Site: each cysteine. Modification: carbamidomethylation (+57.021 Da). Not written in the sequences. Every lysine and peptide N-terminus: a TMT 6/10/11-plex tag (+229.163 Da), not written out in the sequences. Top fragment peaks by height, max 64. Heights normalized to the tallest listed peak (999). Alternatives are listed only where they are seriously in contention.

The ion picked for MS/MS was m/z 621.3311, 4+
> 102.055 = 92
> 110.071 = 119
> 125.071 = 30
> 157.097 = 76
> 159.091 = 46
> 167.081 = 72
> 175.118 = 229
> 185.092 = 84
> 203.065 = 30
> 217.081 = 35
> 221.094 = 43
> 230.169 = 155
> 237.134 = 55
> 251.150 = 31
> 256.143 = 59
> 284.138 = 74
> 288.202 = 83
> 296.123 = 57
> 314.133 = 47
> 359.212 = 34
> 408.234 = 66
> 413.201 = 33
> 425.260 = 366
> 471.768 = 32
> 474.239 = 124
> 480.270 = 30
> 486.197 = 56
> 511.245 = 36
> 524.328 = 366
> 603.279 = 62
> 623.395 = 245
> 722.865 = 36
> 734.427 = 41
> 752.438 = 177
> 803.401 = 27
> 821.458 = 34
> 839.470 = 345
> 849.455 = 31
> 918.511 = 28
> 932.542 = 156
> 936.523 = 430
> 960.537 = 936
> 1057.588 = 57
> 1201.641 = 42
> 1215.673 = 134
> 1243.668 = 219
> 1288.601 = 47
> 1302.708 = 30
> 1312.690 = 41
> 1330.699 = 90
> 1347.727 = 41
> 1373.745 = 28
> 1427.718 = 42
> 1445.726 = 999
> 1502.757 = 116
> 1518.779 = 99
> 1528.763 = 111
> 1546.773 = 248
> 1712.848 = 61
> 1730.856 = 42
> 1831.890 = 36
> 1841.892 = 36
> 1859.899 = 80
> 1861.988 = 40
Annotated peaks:
mz,ion
175.12,y1+ +R
288.20,y2+ +L
425.26,y3+ +H
524.33,y4+ +V
623.40,y5+ +V
752.44,y6+ +E
839.47,y7+ +S
936.52,y8+ +P
359.21,b1+ +E
474.24,b2+ +D
603.28,b3+ +E
960.54,b4+ +K
1057.59,b5+ +P
1243.67,b6+ +W
1330.70,b7+ +S
1445.73,b8+ +D
1546.77,b9+ +T
1730.86,b11+ +PS
1859.90,b12+ +E
408.23,y3-NH3+
734.43,y6-H2O+
821.46,y7-H2O+
918.51,y8-H2O+
471.77,b4-H2O++
1312.69,b7-H2O+
1427.72,b8-H2O+
1528.76,b9-H2O+
1712.85,b11-H2O+
1841.89,b12-H2O+
932.54,a4+
1215.67,a6+
1302.71,a7+
1518.78,a9+
157.10,int PS-CO
167.08,int PS-H2O
185.09,int PS
203.07,int SD
217.08,int DT
237.13,int VH
251.15,int HL
256.14,int PW-CO
284.14,int PW
296.12,int DTP-H2O
314.13,int DTP
413.20,int PSEV
486.20,int PWSD
102.06,Imm-E
110.07,Imm-H
159.09,Imm-W
230.17,whole tag
Potential peptides: {"EDEKPWSDTPSEVVHLR": "99%"}
PTMs: only the fixed ones; Calculated monoisotopic mass: 2481.2905 Da; Precursor mass error: +1.9 ppm; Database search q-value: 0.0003; From protein: Thioredoxin domain-containing protein (NEMVEDRAFT_v1g104241, A7S4E6); Protein's organism: Nematostella vectensis; Neutral mass: 2481.295 Da

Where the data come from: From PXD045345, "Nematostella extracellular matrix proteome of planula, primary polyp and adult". Sample origin: Nematostella vectensis. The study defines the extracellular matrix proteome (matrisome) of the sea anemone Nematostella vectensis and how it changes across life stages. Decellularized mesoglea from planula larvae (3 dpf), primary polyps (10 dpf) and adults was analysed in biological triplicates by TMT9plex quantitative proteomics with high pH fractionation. Experimental condition: material: decellularized mesoglea (extracellular matrix). The digestion used trypsin. The instrument in this experiment was Q Exactive.